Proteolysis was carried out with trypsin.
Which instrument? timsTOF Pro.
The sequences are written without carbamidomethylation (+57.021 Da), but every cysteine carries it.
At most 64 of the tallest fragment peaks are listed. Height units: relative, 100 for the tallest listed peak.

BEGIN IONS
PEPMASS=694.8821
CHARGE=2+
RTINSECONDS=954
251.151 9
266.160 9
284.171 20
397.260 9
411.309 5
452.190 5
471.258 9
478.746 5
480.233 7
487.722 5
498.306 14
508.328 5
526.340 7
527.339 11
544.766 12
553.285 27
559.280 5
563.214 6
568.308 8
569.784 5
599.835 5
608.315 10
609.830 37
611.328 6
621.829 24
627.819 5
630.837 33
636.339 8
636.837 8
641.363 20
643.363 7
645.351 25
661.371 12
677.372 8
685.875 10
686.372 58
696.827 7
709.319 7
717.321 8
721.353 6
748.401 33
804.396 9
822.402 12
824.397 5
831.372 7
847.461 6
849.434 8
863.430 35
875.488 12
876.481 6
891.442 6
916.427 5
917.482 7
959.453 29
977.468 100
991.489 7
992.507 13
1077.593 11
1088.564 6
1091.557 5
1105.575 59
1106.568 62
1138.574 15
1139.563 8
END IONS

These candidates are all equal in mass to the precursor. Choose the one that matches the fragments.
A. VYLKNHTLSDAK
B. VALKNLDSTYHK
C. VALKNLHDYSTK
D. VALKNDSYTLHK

Answer: D
Matches (b and y ions) = 2 for A, 9 for B, 8 for C and 16 for D.

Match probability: 99%
Fragment ions: 251.151: internal-LH | 266.160: y2-H2O | 284.171: y2 | 397.260: y3 | 471.258: internal-LKND | 480.233: y8-H2O²⁺ | 498.306: y4 | 508.328: b5-H2O | 526.340: b5 | 544.766: y9-NH3²⁺ | 553.285: y9²⁺ | 609.830: y10²⁺ | 621.829: b11²⁺ | 636.339: y11-H2O²⁺ | 636.837: y11-NH3²⁺ | 641.363: b6 | 643.363: y5-H2O | 645.351: y11²⁺ | 661.371: y5 | 685.875: precursor-H2O²⁺ | 686.372: precursor-NH3²⁺ | 748.401: y6 | 863.430: y7 | 891.442: b8 | 959.453: y8-H2O | 977.468: y8 | 992.507: b9 | 1077.593: a10 | 1088.564: b10-NH3 | 1105.575: b10